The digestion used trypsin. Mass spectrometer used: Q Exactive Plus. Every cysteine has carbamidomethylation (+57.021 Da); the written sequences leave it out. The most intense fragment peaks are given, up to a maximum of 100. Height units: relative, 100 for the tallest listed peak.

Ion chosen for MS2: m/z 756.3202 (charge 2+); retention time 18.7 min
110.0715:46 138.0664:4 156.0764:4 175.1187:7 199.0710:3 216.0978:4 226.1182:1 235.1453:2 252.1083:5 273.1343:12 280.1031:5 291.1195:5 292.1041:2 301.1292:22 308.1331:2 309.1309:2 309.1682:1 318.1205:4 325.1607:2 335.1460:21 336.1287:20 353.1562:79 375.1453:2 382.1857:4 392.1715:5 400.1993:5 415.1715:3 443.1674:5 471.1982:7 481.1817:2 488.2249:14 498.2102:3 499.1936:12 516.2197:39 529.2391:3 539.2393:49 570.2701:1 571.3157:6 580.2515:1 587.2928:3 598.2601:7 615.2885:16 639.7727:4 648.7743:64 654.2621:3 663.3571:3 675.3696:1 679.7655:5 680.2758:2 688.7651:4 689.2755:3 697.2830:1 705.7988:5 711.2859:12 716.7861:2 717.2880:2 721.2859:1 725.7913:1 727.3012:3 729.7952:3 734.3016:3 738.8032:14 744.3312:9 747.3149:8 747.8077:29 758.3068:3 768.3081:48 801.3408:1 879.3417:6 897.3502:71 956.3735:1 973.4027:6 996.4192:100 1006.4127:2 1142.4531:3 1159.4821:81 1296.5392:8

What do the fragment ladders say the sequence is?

The precursor at m/z 756.3202, charge 2+, has a neutral mass of 1510.626 Da.

The y series goes from the C-terminus, and its starting value is water plus a proton (19.018):
y1 175.1187: +156.1009 = R
y2 335.1460: +160.0273 = C(+57.02)
y3 392.1715: +57.0255 = G
y4 539.2393: +147.0678 = F
y5 654.2621: +115.0228 = D
y6 711.2859: +57.0238 = G
y7 768.3081: +57.0222 = G
y8 897.3502: +129.0421 = E
y9 996.4192: +99.0690 = V
y10 1159.4821: +163.0629 = Y
y11 1296.5392: +137.0571 = H
From the last y ion to the intact peptide (MH+): 215.09 = maybe N + T, or Q + S; order not shown

Start at 1.007 (a proton) and follow the b series from the N-terminus:
b2 216.0978: +215.0905 = maybe N + T, or Q + S; order not shown
b3 353.1562: +137.0584 = H
b4 516.2197: +163.0635 = Y
b5 615.2885: +99.0688 = V
b6 744.3312: +129.0427 = E
b(n) 973.4027: +229.0715 = maybe D + N; order not shown

Together the steps give <215.0905>HYVEGGDFGCR, with each open stretch written as its mass.

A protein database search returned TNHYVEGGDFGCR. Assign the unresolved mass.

Gap 215.0905 -> TN (215.091)
Peptide mass: 1510.626 Da (calculated).

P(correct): 0.99
What each peak is: 110.0715: H immonium; 175.1187: y1+; 199.0710: b2-NH3+; 216.0978: b2+; 252.1083: int(NH); 273.1343: int(HY-CO); 301.1292: int(HY); 318.1205: y2-NH3+; 325.1607: a3+; 335.1460: y2+; 336.1287: b3-NH3+; 353.1562: b3+; 375.1453: y3-NH3+; 392.1715: y3+; 400.1993: int(HYV); 415.1715: int(NHY); 488.2249: a4+; 498.2102: b4-H2O+; 499.1936: b4-NH3+; 516.2197: b4+; 529.2391: int(HYVE); 539.2393: y4+; 587.2928: a5+; 598.2601: b5-NH3+; 615.2885: b5+; 639.7727: y11-H2O++; 648.7743: y11++; 654.2621: y5+; 697.2830: y12-NH3++; 705.7988: y12++; 711.2859: y6+; 727.3012: b6-NH3+; 744.3312: b6+; 747.3149: p-H2O++; 747.8077: p-NH3++; 768.3081: y7+; 879.3417: y8-H2O+; 897.3502: y8+; 956.3735: b9-NH3+; 973.4027: b9+; 996.4192: y9+; 1142.4531: y10-NH3+; 1159.4821: y10+; 1296.5392: y11+